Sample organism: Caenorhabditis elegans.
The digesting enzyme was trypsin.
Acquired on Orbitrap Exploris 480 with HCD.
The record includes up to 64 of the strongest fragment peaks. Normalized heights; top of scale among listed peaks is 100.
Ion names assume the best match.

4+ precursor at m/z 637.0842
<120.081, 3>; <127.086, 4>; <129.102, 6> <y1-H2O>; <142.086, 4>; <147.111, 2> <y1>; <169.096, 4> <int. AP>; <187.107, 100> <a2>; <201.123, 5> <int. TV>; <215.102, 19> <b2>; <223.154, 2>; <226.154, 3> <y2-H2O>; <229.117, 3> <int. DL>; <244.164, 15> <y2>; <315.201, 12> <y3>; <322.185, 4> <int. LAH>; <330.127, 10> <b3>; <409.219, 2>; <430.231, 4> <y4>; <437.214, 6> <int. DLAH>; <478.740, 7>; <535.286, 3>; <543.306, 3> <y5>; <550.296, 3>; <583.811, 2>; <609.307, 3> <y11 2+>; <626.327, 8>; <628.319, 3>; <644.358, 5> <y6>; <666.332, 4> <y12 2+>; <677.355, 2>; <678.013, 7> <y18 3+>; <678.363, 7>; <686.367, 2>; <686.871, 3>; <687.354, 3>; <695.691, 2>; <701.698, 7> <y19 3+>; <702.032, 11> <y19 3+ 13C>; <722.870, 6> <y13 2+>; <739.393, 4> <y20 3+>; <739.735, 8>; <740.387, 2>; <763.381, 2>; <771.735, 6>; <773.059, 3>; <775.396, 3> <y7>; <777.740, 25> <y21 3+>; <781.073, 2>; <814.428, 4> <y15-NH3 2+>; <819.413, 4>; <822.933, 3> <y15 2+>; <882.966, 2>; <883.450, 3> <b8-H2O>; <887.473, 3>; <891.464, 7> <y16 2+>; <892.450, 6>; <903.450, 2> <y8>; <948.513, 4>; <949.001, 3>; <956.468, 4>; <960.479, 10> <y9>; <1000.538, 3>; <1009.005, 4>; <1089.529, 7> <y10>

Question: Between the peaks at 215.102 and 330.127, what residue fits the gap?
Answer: The residue mass of aspartate (D) is 115.027, which matches the gap of 115.025.

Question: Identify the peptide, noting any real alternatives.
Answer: DVDLAHIHTVINKEGQMTIDAPK 99%

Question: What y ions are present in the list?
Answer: y1, y2, y3, y4, y5, y6, y7, y8, y9, y10, y11, y12, y13, y15, y16, y18, y19, y20 and y21.

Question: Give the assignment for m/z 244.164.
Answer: The annotation at m/z 244.164 is y2, which stands for the last 2 residues (PK), charge 1+.